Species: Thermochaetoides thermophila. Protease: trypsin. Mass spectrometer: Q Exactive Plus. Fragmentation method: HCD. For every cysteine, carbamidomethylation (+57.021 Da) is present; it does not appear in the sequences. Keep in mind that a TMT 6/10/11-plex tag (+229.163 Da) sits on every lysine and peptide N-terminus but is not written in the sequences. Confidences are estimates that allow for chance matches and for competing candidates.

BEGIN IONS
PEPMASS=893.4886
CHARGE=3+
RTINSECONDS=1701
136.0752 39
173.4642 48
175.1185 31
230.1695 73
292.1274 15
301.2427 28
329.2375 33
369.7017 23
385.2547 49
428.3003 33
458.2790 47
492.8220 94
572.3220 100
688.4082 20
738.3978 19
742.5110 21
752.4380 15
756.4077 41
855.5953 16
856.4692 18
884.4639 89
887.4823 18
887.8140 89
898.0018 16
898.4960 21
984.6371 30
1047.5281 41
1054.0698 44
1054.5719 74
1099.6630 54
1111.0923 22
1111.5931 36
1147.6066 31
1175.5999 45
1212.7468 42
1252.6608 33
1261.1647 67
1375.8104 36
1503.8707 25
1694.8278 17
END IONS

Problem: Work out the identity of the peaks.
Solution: {"136.0752": "immonium Y", "175.1185": "y1", "230.1695": "intact tag", "292.1274": "int QY", "301.2427": "a1", "329.2375": "b1", "385.2547": "y3", "428.3003": "y5++", "458.2790": "b2", "492.8220": "y6++", "572.3220": "b3", "688.4082": "y9++", "738.3978": "b5-H2O", "742.5110": "y4", "752.4380": "y10++", "756.4077": "b5", "855.5953": "y5", "856.4692": "a6", "884.4639": "b6", "887.4823": "prec-H2O+++", "887.8140": "prec-NH3+++", "898.0018": "y12++", "898.4960": "y12++ M+1", "984.6371": "y6", "1047.5281": "b7", "1054.0698": "y15++", "1054.5719": "y15++ M+1", "1099.6630": "y7", "1111.0923": "y16++", "1111.5931": "y16++ M+1", "1147.6066": "b15++", "1212.7468": "y8", "1252.6608": "b17++", "1375.8104": "y9", "1503.8707": "y10", "1694.8278": "b12"}

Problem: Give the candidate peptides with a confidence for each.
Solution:
1. VENPSQYQQYLDELKPLR	very high

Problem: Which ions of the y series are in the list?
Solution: y1, y3, y4, y5, y6, y7, y8, y9, y10, y12, y15 and y16.

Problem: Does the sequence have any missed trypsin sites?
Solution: No.

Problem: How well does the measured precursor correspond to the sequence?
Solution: That is an error of -1.5 ppm, since the calculated m/z is 893.4900.